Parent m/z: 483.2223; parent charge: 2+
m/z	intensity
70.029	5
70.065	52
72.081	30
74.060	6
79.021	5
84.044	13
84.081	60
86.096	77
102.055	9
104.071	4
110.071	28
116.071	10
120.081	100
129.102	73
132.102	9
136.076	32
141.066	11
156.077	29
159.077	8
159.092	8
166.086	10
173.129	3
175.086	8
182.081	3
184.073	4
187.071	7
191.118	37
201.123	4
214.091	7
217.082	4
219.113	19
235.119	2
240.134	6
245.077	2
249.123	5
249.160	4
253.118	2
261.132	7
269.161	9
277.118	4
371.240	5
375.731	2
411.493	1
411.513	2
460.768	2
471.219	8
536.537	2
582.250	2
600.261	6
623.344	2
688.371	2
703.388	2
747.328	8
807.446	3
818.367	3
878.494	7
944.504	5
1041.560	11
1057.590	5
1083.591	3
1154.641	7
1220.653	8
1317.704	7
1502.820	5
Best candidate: FAFESDLH
Estimated probability: 0.99
Molecular formula: C45H60N10O14
Matched intensity: 42%
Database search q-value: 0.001
Residues the ladder does not order: none
Marked peaks: imm. E-18 84.044, imm. L/I 86.096, imm. E 102.055, imm. H 110.071, imm. F 120.081, y1 156.077, a2 191.118, b2 219.113, y2 269.161, y4 471.219, b5 582.250, y5 600.261, y6 747.328, y7 818.367

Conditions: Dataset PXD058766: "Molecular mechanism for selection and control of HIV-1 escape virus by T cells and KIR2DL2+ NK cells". Species listed for the study: Homo sapiens and Human immunodeficiency virus 1. The sample: strain: CD4.221-C*12:02; material: B lymphoblastoid cells; treatment: HIV-1 NL4-3 PolV472A infection; genotype: virus Pol V472A mutant; time: 3 days post infection; extract: HLA class I peptides (W6/32 immunoprecipitation); fraction: even fraction pool. Measurement was carried out with no protease digestion. The measurements were made on Q Exactive HF.